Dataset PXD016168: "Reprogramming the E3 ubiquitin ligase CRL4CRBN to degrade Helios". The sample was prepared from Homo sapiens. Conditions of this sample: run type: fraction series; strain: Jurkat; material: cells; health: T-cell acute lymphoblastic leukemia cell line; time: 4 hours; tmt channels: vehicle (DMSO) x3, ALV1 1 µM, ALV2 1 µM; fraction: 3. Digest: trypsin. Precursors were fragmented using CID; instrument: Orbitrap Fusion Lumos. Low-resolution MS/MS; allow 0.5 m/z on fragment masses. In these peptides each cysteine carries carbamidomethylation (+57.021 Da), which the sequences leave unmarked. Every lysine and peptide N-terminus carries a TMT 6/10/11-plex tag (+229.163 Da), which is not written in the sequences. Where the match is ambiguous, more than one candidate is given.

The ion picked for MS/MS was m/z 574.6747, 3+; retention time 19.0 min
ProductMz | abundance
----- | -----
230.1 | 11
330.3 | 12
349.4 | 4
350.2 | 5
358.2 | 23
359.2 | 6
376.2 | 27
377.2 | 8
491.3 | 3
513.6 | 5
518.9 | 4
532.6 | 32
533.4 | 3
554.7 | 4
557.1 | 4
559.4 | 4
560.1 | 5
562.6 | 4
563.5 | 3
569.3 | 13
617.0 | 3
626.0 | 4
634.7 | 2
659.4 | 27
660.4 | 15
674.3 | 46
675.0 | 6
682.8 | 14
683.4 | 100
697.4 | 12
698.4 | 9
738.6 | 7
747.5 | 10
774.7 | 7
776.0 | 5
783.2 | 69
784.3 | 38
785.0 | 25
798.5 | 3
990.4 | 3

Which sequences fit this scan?
QPNQPLRPADK [99%]

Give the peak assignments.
{"a1 or y4++": 330.3, "b1": 358.2, "y1": 376.2, "y1 M+1": 377.2, "y2": 491.3, "b7++": 532.6, "b3": 569.3, "y4": 659.4, "b10++": 674.3, "y10++": 682.8, "b4": 697.4, "y5-NH3": 798.5}

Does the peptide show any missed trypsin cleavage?
None were missed.